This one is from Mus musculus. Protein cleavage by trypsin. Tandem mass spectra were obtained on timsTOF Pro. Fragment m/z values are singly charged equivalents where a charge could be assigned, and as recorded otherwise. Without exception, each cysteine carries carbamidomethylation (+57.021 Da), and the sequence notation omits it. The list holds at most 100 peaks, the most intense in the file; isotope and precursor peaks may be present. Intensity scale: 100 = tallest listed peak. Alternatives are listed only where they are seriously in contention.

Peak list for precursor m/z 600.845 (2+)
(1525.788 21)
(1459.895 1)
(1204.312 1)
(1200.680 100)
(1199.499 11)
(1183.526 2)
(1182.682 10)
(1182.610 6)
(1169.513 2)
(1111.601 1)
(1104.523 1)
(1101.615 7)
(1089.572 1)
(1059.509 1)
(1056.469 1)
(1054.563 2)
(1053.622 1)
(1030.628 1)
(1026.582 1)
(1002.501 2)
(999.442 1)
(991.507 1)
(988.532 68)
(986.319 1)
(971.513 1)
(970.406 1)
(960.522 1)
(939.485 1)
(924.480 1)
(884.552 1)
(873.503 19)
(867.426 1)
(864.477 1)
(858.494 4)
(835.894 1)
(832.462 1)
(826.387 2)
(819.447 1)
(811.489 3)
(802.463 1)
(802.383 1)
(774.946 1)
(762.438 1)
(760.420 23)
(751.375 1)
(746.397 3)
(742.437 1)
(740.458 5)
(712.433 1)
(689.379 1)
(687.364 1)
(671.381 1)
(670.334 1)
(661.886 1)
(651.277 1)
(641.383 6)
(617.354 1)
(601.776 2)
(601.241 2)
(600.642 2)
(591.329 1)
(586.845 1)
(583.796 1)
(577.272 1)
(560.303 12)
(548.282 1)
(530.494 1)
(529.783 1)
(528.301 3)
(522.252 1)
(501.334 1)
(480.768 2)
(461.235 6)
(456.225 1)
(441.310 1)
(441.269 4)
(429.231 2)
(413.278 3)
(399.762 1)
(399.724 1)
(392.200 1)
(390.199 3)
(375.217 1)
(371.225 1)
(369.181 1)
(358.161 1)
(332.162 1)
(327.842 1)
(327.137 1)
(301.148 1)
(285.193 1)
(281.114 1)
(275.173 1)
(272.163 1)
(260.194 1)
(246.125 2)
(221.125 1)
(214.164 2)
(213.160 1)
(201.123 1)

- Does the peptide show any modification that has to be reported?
  Yes, report lactylation on K5.

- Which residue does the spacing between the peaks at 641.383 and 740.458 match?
  The gap is 99.075, which matches valine (V), residue mass 99.068.

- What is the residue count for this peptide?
  The peptide is 11 residues long.

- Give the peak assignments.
  y4 390.199; y5 +A 461.235; y6 +V 560.303; y7 +K[+72.0211] 760.420; y8 +I 873.503; y9 +D 988.532; y10 +I 1101.615; b2 +VI 213.160; b4 +DI 441.269; b5 +K[+72.0211] 641.383; b6 +V 740.458; b7 +A 811.489; b10 +AGD 1054.563; y3-H2O 301.148; y9-NH3 971.513; a4 413.278; a10 1026.582; p 1200.680; DIK[+72.0211] internal 429.231; DIK[+72.0211]V internal 528.301

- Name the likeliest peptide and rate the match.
  VIDIK[+72.0211]VAAGDK (confidence 0.90)

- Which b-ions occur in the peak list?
  b2, b4, b5, b6, b7 and b10.

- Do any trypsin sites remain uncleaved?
  None were missed.